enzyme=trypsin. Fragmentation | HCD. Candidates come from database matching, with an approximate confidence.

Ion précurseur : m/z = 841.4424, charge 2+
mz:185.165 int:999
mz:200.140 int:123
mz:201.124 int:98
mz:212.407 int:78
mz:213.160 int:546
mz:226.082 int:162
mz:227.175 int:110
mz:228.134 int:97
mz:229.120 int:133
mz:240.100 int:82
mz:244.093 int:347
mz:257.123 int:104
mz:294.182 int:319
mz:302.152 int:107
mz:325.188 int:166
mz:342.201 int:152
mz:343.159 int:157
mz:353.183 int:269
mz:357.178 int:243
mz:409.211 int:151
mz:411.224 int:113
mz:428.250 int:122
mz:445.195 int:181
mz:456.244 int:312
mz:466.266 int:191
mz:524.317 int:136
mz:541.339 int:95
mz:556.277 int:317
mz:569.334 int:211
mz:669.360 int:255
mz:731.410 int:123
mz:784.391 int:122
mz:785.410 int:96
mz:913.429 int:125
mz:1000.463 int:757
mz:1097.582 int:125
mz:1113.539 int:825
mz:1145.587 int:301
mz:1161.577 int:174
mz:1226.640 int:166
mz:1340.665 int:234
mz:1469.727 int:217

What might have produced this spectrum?
IVENILSEDIFDFK
Conf.: very high, 99%

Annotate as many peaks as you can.
| m/z | ion |
|---|---|
| 185.165 | a2 |
| 200.140 | internal NI-CO |
| 201.124 | internal LS |
| 213.160 | b2 |
| 226.082 | internal EN-H2O |
| 227.175 | internal IL |
| 228.134 | internal NI |
| 229.120 | internal VE |
| 244.093 | internal EN |
| 294.182 | y2 |
| 342.201 | b3 |
| 343.159 | internal VEN |
| 357.178 | internal ENI |
| 409.211 | y3 |
| 428.250 | a4 |
| 445.195 | internal LSED |
| 456.244 | b4 |
| 541.339 | a5 |
| 556.277 | y4 |
| 569.334 | b5 |
| 669.360 | y5 |
| 784.391 | y6 |
| 913.429 | y7 |
| 1000.463 | y8 |
| 1113.539 | y9 |
| 1226.640 | y10 |
| 1340.665 | y11 |
| 1469.727 | y12 |

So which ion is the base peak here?
The identity of the m/z 185.165 peak is a2: the first 2 residues (IV), charge 1+, minus CO.

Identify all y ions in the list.
y2, y3, y4, y5, y6, y7, y8, y9, y10, y11 and y12.

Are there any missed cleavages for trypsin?
None present.

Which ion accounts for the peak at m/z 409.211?
m/z 409.211, ion y3, the last 3 residues (DFK), charge 1+.